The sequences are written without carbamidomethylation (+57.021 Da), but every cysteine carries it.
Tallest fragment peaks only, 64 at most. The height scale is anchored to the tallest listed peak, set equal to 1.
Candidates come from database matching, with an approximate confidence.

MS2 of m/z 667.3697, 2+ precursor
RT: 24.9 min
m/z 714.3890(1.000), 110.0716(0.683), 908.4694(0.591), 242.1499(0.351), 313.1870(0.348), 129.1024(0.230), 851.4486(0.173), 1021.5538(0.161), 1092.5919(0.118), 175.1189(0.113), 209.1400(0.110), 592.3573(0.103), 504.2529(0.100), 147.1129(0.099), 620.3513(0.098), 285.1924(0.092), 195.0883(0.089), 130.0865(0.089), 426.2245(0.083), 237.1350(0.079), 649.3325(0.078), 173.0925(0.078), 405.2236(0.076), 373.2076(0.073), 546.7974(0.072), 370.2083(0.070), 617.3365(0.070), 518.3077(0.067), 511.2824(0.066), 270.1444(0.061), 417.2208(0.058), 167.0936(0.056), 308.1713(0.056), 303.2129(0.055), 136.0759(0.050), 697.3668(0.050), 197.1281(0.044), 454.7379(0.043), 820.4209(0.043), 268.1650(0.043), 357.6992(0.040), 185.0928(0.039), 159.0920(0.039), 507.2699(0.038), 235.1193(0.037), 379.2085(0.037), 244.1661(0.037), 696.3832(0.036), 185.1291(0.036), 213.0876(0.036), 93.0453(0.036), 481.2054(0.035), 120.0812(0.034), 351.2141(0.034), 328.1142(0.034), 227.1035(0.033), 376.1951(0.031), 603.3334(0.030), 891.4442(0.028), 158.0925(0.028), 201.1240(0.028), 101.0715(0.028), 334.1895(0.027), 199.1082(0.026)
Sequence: GAIAIGHPLGASGGR - 99%
PTMs: none; Calculated mass: 1332.7262 Da; Error: -1.0 ppm; Intensity explained: 74%; Source protein: Acetyl-CoA C-acetyltransferase (M513_10372, A0A085NEL3); Position in protein: 345-359; Species: Trichuris suis; Measured neutral mass: 1332.725 Da; Specificity: one end was not made by the enzyme
Peak identities:
101.0715,a2
110.0716,imm(H)
158.0925,y1-NH3
167.0936,int GH-CO
175.1189,y1
185.1291,int AI
195.0883,int GH
235.1193,int HP
242.1499,b3
268.1650,int PLG
285.1924,a4
308.1713,int IGH
313.1870,b4
357.6992,y8 2+
376.1951,y4
379.2085,int AIGH
405.2236,int IGHP
417.2208,y9-H2O 2+
426.2245,y9 2+
454.7379,y10 2+
504.2529,y6
511.2824,y11 2+
546.7974,y12 2+
592.3573,a7
617.3365,y7
620.3513,b7
696.3832,y8-H2O
697.3668,y8-NH3
714.3890,y8
851.4486,y9
891.4442,y10-NH3
908.4694,y10
1021.5538,y11
1092.5919,y12

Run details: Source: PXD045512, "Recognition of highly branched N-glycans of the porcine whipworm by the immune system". Source species: Trichuris suis. The peptides result from digestion with trypsin. Instrument: Q Exactive.